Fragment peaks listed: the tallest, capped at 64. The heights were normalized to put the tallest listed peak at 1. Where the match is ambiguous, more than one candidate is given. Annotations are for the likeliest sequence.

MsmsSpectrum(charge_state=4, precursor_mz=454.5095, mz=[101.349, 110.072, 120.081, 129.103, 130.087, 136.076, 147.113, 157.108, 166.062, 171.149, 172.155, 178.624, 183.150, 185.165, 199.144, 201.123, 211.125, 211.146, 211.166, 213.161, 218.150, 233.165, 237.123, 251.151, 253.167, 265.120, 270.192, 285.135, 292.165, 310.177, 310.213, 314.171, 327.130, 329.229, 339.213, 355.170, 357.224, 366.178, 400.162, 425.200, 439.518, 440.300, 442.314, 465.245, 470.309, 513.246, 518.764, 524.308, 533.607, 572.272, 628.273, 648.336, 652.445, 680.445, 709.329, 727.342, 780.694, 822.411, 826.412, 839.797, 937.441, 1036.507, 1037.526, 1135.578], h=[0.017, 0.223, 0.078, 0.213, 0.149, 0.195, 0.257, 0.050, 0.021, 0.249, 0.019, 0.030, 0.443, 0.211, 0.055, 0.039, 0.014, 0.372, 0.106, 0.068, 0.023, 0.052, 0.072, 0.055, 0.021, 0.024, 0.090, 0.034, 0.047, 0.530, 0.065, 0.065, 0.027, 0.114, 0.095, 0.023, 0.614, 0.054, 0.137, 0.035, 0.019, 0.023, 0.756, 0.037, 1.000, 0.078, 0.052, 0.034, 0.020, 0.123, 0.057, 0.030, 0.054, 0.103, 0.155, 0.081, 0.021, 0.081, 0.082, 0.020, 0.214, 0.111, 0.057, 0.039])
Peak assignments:
mz,ion
147.113,y1
310.177,y2
425.200,y3
572.272,y4
709.329,y5
355.170,y5^2
822.411,y6
937.441,y7
1036.507,y8
1135.578,y9
270.192,b2
357.224,b3
470.309,b4
680.445,b6
129.103,y1-H2O
130.087,y1-NH3
292.165,y2-H2O
253.167,b2-NH3
339.213,b3-H2O
329.229,a3
442.314,a4
171.149,internal-VV-CO
185.165,internal-LV-CO
199.144,internal-VV
201.123,internal-IS
213.161,internal-LV
251.151,internal-IH
285.135,internal-HF
310.213,internal-PLV
314.171,internal-VVD
366.178,internal-DIH
400.162,internal-HFD
465.245,internal-VDIH
513.246,internal-DIHF
524.308,internal-PLVVD
110.072,imm. H
120.081,imm. F
136.076,imm. Y
172.155,internal-VV-CO M+1
First choice: RISIPLVVDIHFDYK
Confidence: 99%
Mods: none | Explained intensity: 79% | Cleavages seen: 12 of 14 | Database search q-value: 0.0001 | Species: Bacillus subtilis | Measured neutral mass: 1814.009 Da | Order taken from the database: R1-I2, P5-L6

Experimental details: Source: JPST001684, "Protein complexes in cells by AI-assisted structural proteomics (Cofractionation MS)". Source species: Bacillus subtilis subsp. subtilis str. 168. B. subtilis 168 cells crosslinked in cell with DSSO or untreated, lysed, native size-exclusion co-fractionation, trypsin digestion, C18 cleanup; label-free LC-MS/MS on Q Exactive HF with Ultimate 3000, 90 min gradient; MaxQuant peak lists. The sample: strain: 168. Digestion of the proteins employed trypsin.